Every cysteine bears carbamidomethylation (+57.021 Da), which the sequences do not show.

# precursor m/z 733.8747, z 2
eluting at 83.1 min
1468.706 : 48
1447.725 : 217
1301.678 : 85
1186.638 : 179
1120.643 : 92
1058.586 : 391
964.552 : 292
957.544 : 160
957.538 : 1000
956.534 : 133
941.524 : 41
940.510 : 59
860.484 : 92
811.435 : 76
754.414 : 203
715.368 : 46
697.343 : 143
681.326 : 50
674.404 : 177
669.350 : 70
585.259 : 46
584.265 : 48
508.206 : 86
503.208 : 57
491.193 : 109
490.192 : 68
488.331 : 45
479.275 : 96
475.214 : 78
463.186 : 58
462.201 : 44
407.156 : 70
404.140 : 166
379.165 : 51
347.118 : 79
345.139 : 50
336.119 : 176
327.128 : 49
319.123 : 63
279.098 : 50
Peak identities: [(964.552, "y8"), (754.414, "y6"), (404.140, "b3"), (1120.643, "y10"), (347.118, "b2"), (475.214, "a4"), (319.123, "a2"), (503.208, "b4")]
Best candidate: CWGVPIPVFYTK - 90%
Molecular formula: C72H103N15O16S | Precursor error: -5.4 ppm | Bond coverage: 4 of 11 | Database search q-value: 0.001 | Protein: Large ribosomal subunit protein bL19m (XAT740_LOCUS30482, A0A815FZN7) | Protein positions: 467-478 | Measured neutral mass: 1465.735 Da
Likely interfering peptide: YDGATPWWNLLK (2+, m/z 732.37): b2 279.098, b3 336.119, b4 407.156, b5 508.206, y7 956.534

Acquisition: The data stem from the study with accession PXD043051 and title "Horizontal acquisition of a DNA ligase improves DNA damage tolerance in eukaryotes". Taxonomy: Adineta vaga. Bdelloid rotifer Adineta vaga was exposed to X-ray radiation and its soluble proteome was compared with non-irradiated animals at several times after irradiation. The aim was to find proteins induced by ionizing radiation, such as a horizontally acquired DNA ligase. Conditions of this sample: material: whole animal soluble protein extract. The protein sample was treated with trypsin for digestion. The peptides were measured on timsTOF Pro.